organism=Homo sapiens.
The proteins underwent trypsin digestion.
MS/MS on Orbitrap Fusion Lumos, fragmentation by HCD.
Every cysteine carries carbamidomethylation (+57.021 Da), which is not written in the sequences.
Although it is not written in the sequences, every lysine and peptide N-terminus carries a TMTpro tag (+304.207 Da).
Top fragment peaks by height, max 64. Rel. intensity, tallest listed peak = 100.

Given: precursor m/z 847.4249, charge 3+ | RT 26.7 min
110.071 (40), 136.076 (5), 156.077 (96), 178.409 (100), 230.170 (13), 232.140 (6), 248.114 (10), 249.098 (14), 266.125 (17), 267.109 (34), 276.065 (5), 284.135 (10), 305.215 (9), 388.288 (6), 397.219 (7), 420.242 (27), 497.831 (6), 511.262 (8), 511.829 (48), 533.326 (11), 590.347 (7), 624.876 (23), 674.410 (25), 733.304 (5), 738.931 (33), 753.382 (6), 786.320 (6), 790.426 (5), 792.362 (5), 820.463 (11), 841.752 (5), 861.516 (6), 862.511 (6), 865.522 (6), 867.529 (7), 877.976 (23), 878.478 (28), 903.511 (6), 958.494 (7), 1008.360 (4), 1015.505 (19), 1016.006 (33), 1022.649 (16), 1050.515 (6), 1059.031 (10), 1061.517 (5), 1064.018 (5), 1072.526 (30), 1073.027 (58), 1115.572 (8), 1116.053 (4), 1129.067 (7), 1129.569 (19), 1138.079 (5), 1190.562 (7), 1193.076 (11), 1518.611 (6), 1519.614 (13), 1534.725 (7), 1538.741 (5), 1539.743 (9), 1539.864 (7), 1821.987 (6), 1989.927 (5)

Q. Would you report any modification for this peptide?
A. No modification to report.

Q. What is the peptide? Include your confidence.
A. DIGKPEVEYDCDNLQH - very strong

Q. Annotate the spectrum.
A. 110.07 -> imm. H, 136.08 -> imm. Y, 156.08 -> y1, 266.13 -> y2-H2O, 267.11 -> y2-NH3, 276.07 -> int(DC), 284.14 -> y2, 305.22 -> whole tag, 397.22 -> y3, 420.24 -> b1, 511.26 -> y4, 511.83 -> b4 2+, 533.33 -> b2, 590.35 -> b3, 624.88 -> b6 2+, 674.41 -> b7 2+, 733.30 -> int(PEVEYD), 738.93 -> b8 2+, 786.32 -> y6, 820.46 -> b9 2+, 841.75 -> parent-NH3 3+, 877.98 -> b10 2+, 878.48 -> b10 2+ isotope, 1015.51 -> b12 2+, 1016.01 -> b12 2+ isotope, 1022.65 -> b4, 1064.02 -> b13-NH3 2+, 1072.53 -> b13 2+, 1073.03 -> b13 2+ isotope, 1129.07 -> b14 2+, 1129.57 -> b14 2+ isotope, 1518.61 -> y12, 1989.93 -> y14-H2O

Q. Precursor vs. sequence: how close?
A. We calculate m/z 847.4243, so the error is +0.7 ppm.

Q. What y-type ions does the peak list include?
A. y1, y2, y3, y4, y6 and y12.

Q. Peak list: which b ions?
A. b1, b2, b3, b4, b6, b7, b8, b9, b10, b12, b13 and b14.